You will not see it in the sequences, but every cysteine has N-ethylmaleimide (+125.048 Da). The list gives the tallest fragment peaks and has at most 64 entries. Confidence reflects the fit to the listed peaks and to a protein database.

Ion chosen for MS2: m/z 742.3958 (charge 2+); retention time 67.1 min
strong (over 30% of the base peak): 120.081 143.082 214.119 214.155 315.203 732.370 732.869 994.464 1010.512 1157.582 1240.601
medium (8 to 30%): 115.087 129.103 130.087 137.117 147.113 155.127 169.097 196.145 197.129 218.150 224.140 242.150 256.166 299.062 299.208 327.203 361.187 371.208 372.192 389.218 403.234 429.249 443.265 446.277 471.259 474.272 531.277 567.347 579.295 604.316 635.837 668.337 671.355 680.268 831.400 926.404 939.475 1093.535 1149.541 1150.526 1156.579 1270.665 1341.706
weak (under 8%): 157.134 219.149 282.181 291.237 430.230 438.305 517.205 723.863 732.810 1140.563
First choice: AAALFANEEEFK(+8.01)K(+8.01), probability 99%
Molecular formula: C55[13C]12H102N12[15N]4O21
Calculated mass: 1482.7689 Da
Precursor error: +5.5 ppm
Cleavages seen: 9 of 12
Protein: LD30155p (lost, Q9VN21)
Protein positions: 70-82
Organism: Drosophila melanogaster
Measured neutral mass: 1482.777 Da
Fragment assignments: b3 = 214.119 | y9 = 1157.582 | y8 = 1010.512 | b2 = 143.082 | F immonium = 120.081 | y7 = 939.475 | a4 = 299.208 | b4 = 327.203 | y11^2 = 671.355 | y10^2 = 635.837 | y9^2 = 579.295 | y10 = 1270.665 | y1-H2O = 137.117 | y1 = 155.127 | a2 = 115.087 | a5 = 446.277 | b5 = 474.272 | y11 = 1341.706 | y4 = 567.347 | internal AAL = 256.166 | internal AALF = 403.234 | y2 = 291.237 | y9-NH3 = 1140.563 | y3 = 438.305

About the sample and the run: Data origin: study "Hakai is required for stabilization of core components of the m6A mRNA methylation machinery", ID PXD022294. Species of origin: Drosophila melanogaster. Conditions of this sample: strain: S2R+; material: cells; silac mix: Hakai knockdown (heavy) vs lacZ control knockdown (light), forward. For digestion, trypsin was used. Spectra from Q Exactive Plus, fragmentation method HCD.